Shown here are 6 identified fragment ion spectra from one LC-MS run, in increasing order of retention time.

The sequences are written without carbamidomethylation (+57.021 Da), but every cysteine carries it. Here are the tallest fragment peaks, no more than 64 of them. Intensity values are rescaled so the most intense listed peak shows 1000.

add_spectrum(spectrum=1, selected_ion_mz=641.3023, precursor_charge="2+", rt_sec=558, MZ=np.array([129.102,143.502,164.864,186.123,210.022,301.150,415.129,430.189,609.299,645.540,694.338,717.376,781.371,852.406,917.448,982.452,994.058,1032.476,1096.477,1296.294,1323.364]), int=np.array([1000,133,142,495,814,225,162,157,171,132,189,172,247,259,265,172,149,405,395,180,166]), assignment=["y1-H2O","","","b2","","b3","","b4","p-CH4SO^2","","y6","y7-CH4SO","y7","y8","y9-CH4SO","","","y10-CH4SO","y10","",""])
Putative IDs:
#1 GKDEASASEM(ox)LK - 90%
PTMs: oxidation on M10 | Chemical formula: C51H88N14O22S

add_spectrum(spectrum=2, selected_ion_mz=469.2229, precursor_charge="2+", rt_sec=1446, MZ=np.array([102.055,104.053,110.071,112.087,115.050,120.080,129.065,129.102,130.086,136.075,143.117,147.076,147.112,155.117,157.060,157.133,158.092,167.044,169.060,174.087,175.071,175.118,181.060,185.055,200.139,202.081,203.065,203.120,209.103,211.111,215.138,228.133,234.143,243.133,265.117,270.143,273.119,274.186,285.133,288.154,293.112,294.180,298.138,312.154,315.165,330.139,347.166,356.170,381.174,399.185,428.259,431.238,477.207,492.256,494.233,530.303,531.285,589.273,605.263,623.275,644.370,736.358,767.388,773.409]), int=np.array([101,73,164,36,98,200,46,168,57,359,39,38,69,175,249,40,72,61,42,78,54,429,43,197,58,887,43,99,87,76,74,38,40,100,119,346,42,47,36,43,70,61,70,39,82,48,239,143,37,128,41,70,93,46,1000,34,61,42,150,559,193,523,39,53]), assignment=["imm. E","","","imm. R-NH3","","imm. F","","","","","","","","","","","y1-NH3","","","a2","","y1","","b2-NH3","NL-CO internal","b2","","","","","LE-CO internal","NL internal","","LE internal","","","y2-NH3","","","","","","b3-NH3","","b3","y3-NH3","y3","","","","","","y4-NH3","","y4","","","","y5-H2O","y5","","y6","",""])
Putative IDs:
#1 SNLEFGDR - 99%
PTMs: none | Chemical formula: C39H60N12O15

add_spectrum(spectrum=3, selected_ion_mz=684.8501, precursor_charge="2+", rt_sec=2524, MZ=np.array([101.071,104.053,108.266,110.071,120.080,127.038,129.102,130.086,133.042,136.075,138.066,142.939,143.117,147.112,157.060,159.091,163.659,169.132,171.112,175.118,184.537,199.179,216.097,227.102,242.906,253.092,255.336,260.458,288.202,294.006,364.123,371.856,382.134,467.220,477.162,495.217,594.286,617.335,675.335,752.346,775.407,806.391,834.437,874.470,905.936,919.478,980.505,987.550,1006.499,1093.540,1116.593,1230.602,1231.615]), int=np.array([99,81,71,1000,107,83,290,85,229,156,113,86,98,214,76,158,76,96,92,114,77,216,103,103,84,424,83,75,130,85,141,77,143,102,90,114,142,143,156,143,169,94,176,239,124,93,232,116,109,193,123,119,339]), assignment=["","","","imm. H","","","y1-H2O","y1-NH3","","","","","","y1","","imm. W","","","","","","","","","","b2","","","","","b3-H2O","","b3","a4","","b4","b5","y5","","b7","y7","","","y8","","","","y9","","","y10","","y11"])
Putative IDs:
#1 HDEIVSAWGNLK - 99%
PTMs: none | Chemical formula: C61H93N17O19

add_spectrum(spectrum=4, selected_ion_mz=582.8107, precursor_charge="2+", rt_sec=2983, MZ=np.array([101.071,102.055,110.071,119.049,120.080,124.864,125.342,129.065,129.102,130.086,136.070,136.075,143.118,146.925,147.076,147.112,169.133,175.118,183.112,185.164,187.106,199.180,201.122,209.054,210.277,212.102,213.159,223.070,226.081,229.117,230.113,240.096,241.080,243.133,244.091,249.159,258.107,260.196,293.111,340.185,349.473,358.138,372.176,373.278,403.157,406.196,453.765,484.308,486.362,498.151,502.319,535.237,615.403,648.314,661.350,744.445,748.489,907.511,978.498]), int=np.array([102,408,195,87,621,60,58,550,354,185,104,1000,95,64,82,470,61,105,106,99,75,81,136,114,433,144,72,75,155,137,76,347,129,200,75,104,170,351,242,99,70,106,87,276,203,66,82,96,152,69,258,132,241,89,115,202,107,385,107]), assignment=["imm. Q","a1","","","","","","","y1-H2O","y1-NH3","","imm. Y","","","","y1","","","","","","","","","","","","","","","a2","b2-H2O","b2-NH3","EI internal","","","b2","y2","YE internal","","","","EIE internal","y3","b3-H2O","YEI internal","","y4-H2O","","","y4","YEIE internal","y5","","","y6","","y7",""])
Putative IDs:
#1 EQYEIELLK - 99%
PTMs: none | Chemical formula: C53H85N11O18

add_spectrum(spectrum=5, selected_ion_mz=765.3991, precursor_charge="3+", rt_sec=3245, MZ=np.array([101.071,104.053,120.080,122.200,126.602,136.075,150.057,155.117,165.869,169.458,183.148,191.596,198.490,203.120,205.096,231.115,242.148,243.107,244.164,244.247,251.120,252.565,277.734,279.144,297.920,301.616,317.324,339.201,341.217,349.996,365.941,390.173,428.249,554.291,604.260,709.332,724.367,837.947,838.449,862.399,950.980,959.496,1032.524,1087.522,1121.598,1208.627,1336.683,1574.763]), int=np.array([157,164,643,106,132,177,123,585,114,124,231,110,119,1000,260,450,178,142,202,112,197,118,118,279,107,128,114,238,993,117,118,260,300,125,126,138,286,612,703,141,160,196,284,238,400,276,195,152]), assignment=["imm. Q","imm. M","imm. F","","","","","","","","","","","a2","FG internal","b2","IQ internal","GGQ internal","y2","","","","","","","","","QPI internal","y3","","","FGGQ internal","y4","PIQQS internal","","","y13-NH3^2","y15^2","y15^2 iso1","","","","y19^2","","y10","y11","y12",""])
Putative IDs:
#1 VMFGGQPIQQSPFHVNVSPPK - 90%
PTMs: none | Chemical formula: C105H160N28O28S

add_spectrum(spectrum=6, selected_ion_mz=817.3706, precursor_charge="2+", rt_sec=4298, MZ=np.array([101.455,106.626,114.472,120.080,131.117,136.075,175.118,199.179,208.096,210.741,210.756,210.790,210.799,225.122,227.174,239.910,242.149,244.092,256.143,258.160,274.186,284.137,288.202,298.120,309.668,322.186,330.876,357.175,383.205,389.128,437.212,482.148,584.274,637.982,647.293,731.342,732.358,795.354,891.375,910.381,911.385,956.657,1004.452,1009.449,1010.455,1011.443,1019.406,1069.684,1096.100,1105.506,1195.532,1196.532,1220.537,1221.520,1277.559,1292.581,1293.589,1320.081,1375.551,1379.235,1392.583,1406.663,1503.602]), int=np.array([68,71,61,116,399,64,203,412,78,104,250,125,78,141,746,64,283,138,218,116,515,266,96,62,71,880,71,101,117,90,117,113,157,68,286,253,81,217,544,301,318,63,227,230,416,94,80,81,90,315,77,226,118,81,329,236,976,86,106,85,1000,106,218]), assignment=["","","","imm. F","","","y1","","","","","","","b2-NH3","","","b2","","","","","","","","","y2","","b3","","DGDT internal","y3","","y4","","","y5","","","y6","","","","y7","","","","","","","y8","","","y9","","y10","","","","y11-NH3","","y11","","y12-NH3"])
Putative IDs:
#1 IQDGDTLCFFDFR - 99%
PTMs: only the fixed ones | Chemical formula: C73H104N18O23S

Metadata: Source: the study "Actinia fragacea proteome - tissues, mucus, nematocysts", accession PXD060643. The specimen is from Actinia fragacea. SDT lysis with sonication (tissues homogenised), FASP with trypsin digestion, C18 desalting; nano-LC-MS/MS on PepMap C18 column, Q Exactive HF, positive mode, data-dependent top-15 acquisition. Conditions of this sample: extract: SDT buffer protein extract, trypsin digest. Proteins were proteolysed with trypsin. Instrument: Q Exactive HF.